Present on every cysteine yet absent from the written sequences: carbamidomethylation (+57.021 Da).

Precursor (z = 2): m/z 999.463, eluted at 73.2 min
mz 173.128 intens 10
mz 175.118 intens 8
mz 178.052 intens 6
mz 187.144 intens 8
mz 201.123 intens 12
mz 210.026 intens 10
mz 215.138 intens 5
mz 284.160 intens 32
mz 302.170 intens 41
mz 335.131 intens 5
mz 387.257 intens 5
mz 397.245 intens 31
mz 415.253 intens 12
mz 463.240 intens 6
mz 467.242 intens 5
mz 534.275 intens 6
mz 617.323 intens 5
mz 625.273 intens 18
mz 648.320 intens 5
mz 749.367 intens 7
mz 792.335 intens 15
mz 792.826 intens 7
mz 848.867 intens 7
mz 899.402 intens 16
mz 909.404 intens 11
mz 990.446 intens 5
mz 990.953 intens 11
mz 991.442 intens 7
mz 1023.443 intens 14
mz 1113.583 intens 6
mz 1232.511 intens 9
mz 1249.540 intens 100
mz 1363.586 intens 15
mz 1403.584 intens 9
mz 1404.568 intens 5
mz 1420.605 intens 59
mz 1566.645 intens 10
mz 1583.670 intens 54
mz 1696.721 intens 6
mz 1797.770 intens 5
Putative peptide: SITIYGNPENCTNACKR, 99%
Modifications: only the fixed ones
Elemental formula: C81H132N26O29S2
Interpreted peaks: a2 173.128, y1 175.118, internal-IT-28 187.144, b2 201.123, internal-IT 215.138, b3-18 284.160, b3 302.170, internal-YGN 335.131, a4 387.257, b4-18 397.245, b4 415.253, y3 463.240, y4 534.275, b6-18 617.323, y10(2+) 625.273, y5 648.320, y6 749.367, y13(2+) 792.335, y14(2+) 848.867, y15(2+) 899.402, y7 909.404, prec-18(2+) 990.446, prec-17(2+) 990.953, y8 1023.443, b11-17 1232.511, b11 1249.540, y11 1363.586, y12-17 1403.584, y12 1420.605, y13-17 1566.645, y13 1583.670, y14 1696.721, y15 1797.770

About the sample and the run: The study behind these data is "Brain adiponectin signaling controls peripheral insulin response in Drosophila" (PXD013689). The sample comes from Drosophila melanogaster. For digestion, trypsin was used. Instrument: Q Exactive.